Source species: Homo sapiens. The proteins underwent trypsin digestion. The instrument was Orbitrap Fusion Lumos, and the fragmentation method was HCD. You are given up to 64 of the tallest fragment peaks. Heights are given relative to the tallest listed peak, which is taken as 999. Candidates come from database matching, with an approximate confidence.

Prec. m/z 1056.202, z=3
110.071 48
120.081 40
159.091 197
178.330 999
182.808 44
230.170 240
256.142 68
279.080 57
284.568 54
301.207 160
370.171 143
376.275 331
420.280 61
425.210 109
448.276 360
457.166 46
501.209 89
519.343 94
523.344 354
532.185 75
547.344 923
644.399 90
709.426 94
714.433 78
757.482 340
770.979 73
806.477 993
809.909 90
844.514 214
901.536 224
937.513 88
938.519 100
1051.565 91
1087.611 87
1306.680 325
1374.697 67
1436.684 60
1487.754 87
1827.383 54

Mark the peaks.
376.275 = y1 | 523.344 = y2 | 709.426 = y3 | 806.477 = y4 | 937.513 = y5 | 1051.565 = y6 | 1306.680 = y9 | 301.207 = b1 | 448.276 = b2 | 547.344 = b3 | 644.399 = b4 | 757.482 = b5 | 844.514 = b6 | 901.536 = b7 | 1087.611 = b8 | 1487.754 = b12 | 420.280 = a2 | 370.171 = int(PSAN) | 120.081 = Imm-F | 159.091 = Imm-W | 230.170 = tag ion | 938.519 = y5+i

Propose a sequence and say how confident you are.
(+229.16)-AFVPISGWNGDNMLEPSANMPWFK(+229.16)
Confidence: firm
Lower-ranked matches: nothing close

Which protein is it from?
Elongation factor 1-alpha 1 (EEF1A1, P68104), residues 189 to 212 (other genes whose proteins hold it: 1).

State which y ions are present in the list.
y1, y2, y3, y4, y5, y6 and y9.

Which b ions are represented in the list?
b1, b2, b3, b4, b5, b6, b7, b8 and b12.